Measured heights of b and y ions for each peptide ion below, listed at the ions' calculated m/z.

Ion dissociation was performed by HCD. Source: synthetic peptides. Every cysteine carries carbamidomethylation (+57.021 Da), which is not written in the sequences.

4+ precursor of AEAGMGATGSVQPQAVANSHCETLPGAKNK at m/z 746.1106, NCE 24
961.481(100) (y18^2+)
641.323(83) (y18^3+)
848.925(18) (y16^2+)
201.087(14) (b2)
813.407(11) (y15^2+)
1060.473(11) (b12)
460.186(10) (b5)
614.362(10) (y6)
798.733(10) (y23^3+)
841.419(9) (y25^3+)
588.245(8) (b7)
833.346(8) (b10)
1025.510(7) (y19^2+)
272.124(6) (b3)
932.414(6) (b11)
689.292(5) (b8)
912.955(5) (y17^2+)
927.785(5) (y28^3+)
307.685(4) (y6^2+)
329.146(4) (b4)
684.009(4) (y19^3+)
765.050(4) (y22^3+)
904.106(4) (y27^3+)
517.208(3) (b6)
822.412(3) (y24^3+)
261.156(2) (y2)
885.099(2) (y26^3+)
1075.045(2) (y20^2+)
1147.071(2) (y22^2+)
1118.561(1) (y21^2+)
1197.595(1) (y23^2+)

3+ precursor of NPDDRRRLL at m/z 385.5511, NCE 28
357.248(100) (y5^2+)
414.762(16) (y6^2+)
442.157(16) (b4)
520.802(14) (y8^2+)
212.103(6) (b2)
327.130(6) (b3)
472.275(6) (y7^2+)
132.102(2) (y1)
401.287(2) (y3)
279.198(1) (y4^2+)

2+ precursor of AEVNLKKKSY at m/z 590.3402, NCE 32
201.087(100) (b2)
490.300(89) (y8^2+)
653.398(41) (y5)
880.525(40) (y7)
269.113(33) (y2)
525.303(33) (y4)
440.766(29) (y7^2+)
456.287(29) (b8^2+)
499.803(27) (b9^2+)
554.822(25) (y9^2+)
766.482(25) (y6)
979.594(24) (y8)
182.081(20) (y1)
397.208(19) (y3)
300.155(16) (b3)
414.198(16) (b4)
527.282(14) (b5)
783.472(11) (b7)
911.567(11) (b8)
327.203(8) (y5^2+)